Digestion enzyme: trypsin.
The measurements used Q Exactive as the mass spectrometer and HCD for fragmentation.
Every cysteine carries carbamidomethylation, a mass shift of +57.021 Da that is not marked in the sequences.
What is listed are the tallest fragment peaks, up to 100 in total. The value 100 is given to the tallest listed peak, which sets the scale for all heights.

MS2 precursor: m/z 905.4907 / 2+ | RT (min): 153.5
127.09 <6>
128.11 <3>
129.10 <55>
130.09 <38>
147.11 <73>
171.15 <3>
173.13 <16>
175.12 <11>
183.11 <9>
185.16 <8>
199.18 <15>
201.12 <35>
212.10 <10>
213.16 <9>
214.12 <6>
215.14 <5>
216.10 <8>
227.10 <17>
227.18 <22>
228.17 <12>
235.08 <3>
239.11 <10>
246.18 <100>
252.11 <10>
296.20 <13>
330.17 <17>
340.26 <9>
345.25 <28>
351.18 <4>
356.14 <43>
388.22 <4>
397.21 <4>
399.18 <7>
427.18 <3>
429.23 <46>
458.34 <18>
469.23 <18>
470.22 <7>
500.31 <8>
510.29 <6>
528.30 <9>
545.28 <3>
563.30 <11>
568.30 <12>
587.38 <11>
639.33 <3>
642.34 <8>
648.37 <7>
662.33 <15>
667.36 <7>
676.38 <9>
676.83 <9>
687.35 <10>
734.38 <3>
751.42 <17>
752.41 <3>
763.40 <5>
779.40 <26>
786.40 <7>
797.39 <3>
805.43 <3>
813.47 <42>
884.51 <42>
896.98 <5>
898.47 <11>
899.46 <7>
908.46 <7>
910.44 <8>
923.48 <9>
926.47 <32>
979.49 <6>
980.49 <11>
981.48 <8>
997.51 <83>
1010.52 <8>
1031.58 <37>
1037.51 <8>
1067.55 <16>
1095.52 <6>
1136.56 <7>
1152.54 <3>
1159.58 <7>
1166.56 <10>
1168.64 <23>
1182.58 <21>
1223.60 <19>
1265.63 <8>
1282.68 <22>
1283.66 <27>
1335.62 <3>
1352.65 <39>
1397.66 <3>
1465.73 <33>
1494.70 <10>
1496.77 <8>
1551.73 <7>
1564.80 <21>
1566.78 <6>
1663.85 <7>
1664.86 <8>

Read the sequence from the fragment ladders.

For the precursor at m/z 905.4907 in charge state 2+, the neutral mass is 1808.967 Da.

y series from the C-terminal end, starting value H2O + H+ (19.018):
y1 147.11: +128.09 = K
y2 246.18: +99.07 = V
y3 345.25: +99.07 = V
y4 458.34: +113.09 = L/I
y5 587.38: +129.04 = E
y7 813.47: +226.09 = a gap consistent with E + P
y8 884.51: +71.04 = A
y9 1031.58: +147.07 = F
y10 1168.64: +137.06 = H
y11 1282.68: +114.04 = N
y13 1496.77: +214.09 = a gap consistent with D + V
Subtract the last y ion from the whole peptide (MH+): 313.20 = an unresolved gap

In the b series, reading runs from the N-terminus and begins at a proton (1.007):
b2 201.12: +200.11 = a gap consistent with L/I + S, or T + V
b4 429.23: +228.11 = a gap consistent with D + L/I, or E + V, or M + P
b5 528.30: +99.07 = V
b6 642.34: +114.04 = N
b7 779.40: +137.06 = H
b8 926.47: +147.07 = F
b9 997.51: +71.04 = A
b11 1223.60: +226.09 = a gap consistent with E + P
b12 1352.65: +129.05 = E
b13 1465.73: +113.08 = L/I
b14 1564.80: +99.07 = V
b15 1663.85: +99.05 = V
Gap between the last b ion and the whole peptide (MH+, less water): 128.11 = K

Given the precursor mass, the b ion at 201.12 and the y ion at 1496.77 break bonds that are 113.09 apart: L/I
Given the precursor mass, the b ion at 429.23 and the y ion at 1496.77 break bonds that are 115.02 apart: D

The steps fix [200.11]LDVNHFA[226.09]ELVVK, where a mass stands for residues that they leave open. Any L could be I.

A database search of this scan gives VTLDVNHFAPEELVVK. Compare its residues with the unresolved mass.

VT accounts for the 200.11 gap (calc. 200.116).
PE accounts for the 226.09 gap (calc. 226.095).
The whole peptide comes to 1808.967 Da, against 1808.967 measured.

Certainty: almost certain, 99%
Peak identities: 147.11: y_1 +K, 246.18: y_2 +V, 345.25: y_3 +V, 458.34: y_4 +L, 587.38: y_5 +E, 813.47: y_7 +PE, 884.51: y_8 +A, 1031.58: y_9 +F, 1168.64: y_10 +H, 1282.68: y_11 +N, 1496.77: y_13 +DV, 805.43: y_14++ +L, 201.12: b_2 +VT, 429.23: b_4 +LD, 528.30: b_5 +V, 642.34: b_6 +N, 779.40: b_7 +H, 926.47: b_8 +F, 997.51: b_9 +A, 1223.60: b_11 +PE, 1352.65: b_12 +E, 676.83: b_12++, 1465.73: b_13 +L, 1564.80: b_14 +V, 1663.85: b_15 +V, 129.10: y_1-H2O, 130.09: y_1-NH3, 228.17: y_2-H2O, 183.11: b_2-H2O, 296.20: b_3-H2O, 510.29: b_5-H2O, 908.46: b_8-H2O, 979.49: b_9-H2O, 980.49: b_9-NH3, 1335.62: b_12-NH3, 173.13: a_2, 500.31: a_5, 896.98: prec-NH3++, 185.16: internal LV-CO, 213.16: internal LV, 214.12: internal VN, 215.14: internal TL, 227.10: internal PE, 252.11: internal NH, 330.17: internal TLD, 351.18: internal VNH, 356.14: internal PEE, 399.18: internal NHF, 427.18: internal APEE, 469.23: internal PEEL, 568.30: internal PEELV, 667.36: internal PEELVV, 1664.86: b_15 M+1